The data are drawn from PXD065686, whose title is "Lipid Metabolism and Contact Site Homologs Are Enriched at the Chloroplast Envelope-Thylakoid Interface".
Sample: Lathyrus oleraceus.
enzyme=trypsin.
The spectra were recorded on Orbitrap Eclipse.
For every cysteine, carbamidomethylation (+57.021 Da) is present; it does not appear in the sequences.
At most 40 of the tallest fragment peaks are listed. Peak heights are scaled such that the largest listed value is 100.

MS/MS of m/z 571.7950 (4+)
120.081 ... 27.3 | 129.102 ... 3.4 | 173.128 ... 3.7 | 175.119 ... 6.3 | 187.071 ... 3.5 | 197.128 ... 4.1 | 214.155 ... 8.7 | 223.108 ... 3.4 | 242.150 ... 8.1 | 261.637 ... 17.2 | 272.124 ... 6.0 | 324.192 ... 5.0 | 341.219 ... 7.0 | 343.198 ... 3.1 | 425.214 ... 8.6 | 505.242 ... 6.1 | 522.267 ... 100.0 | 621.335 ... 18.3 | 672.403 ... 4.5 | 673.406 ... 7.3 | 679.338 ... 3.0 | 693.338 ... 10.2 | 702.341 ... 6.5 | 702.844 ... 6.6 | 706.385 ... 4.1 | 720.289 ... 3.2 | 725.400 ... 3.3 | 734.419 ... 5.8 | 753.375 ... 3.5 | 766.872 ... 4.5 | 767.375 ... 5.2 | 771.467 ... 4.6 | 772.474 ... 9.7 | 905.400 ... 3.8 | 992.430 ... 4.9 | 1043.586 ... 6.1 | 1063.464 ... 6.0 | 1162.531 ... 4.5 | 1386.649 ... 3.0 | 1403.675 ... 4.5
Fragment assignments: F immonium = 120.08 | y1 = 175.12 | internal GE = 187.07 | internal VP = 197.13 | a2 = 214.16 | b2 = 242.15 | y4(2+) = 261.64 | b3-NH3 = 324.19 | b3 = 341.22 | y3 = 425.21 | y4-NH3 = 505.24 | y4 = 522.27 | y5 = 621.34 | b14-H2O(2+) = 693.34 | b14(2+) = 702.34 | b14(2+) M+1 = 702.84 | y6 = 734.42 | b15-H2O(2+) = 766.87 | b15-H2O(2+) M+1 = 767.38 | b14-NH3 = 1386.65 | b14 = 1403.68
Best match: QLVASGKPDSFSGEFLVPSYR
Probability correct: 90%
Not ruled out: none close
Monoisotopic mass: 2283.1535 Da; Mass error: -1.2 ppm; Intensity explained: 75%